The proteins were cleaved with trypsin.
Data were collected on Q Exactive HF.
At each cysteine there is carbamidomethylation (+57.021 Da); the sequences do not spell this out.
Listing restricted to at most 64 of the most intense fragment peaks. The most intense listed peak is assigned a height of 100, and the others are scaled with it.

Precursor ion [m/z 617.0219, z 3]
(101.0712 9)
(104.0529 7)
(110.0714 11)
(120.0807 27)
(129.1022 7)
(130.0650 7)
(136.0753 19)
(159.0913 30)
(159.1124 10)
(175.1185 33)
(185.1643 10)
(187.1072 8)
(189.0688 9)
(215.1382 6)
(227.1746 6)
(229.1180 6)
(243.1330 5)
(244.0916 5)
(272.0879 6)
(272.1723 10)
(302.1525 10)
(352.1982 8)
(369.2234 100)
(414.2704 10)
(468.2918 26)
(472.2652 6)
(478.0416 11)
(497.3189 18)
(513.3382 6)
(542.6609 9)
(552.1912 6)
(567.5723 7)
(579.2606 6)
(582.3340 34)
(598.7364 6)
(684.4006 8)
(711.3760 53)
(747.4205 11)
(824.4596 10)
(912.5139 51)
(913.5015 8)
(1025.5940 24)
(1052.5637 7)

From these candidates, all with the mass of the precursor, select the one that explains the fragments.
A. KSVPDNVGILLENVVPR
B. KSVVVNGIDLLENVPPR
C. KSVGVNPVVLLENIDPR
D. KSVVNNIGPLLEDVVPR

Result: B, KSVVVNGIDLLENVPPR.

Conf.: 0.99
Interpreted peaks: [(369.2234, "y3"), (711.3760, "y6"), (912.5139, "b9"), (582.3340, "y5"), (175.1185, "y1"), (468.2918, "y4"), (1025.5940, "b10"), (824.4596, "y7"), (159.1124, "SV-CO internal"), (272.1723, "y2"), (414.2704, "b4"), (352.1982, "y3-NH3"), (684.4006, "b7"), (187.1072, "SV internal"), (1052.5637, "y9"), (513.3382, "b5"), (229.1180, "ID internal"), (227.1746, "LL internal"), (215.1382, "LE-CO internal"), (244.0916, "EN internal"), (243.1330, "LE internal")]